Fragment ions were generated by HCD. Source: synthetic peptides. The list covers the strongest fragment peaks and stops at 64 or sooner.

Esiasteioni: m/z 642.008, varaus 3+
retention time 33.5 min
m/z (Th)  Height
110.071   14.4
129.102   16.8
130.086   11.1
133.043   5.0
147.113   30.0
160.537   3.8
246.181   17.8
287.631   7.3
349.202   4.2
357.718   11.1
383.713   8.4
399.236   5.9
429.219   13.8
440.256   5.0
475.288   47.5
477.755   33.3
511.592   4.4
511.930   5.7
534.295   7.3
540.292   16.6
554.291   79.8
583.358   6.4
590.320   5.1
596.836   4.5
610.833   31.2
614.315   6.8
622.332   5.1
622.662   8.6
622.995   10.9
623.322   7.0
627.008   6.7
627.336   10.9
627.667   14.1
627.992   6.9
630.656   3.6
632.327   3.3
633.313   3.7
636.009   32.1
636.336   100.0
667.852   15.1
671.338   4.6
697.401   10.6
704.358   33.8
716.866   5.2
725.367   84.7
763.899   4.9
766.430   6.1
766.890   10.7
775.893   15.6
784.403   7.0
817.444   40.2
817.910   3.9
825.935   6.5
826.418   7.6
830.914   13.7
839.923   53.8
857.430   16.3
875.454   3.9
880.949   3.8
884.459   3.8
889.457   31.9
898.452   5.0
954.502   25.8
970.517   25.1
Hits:
#1 RIEIANC[Carbamidomethyl]LHLNDTQVK | 99%
Backbone bonds with an ion: 13 of 15
Neutral mass: 1923.002 Da
Residues whose order the peaks leave open: I2-E3, I4-A5
Peak assignments: 636.34: prec-NH3³⁺; 725.37: b12²⁺; 554.29: b9²⁺; 839.92: b14²⁺; 475.29: y4; 817.44: y7; 704.36: y6; 477.76: y8²⁺; 636.01: prec-H2O³⁺; 889.46: b15²⁺; 610.83: b10²⁺; 147.11: y1; 954.50: y8; 970.52: b8; 246.18: y2; 129.10: y1-H2O; 857.43: b7; 775.89: b13²⁺; 667.85: b11²⁺; 110.07: immonium H; 429.22: b7²⁺; 830.91: b14-H2O²⁺; 130.09: y1-NH3; 766.89: b13-H2O²⁺; 697.40: b6; 534.30: y9²⁺; 614.32: y10²⁺; 583.36: b5; 399.24: b3; 590.32: y5; 133.04: immonium C(cam); 671.34: y11²⁺; 349.20: b6²⁺; 875.45: y15-H2O²⁺; 880.95: b15-NH3²⁺; 884.46: y15²⁺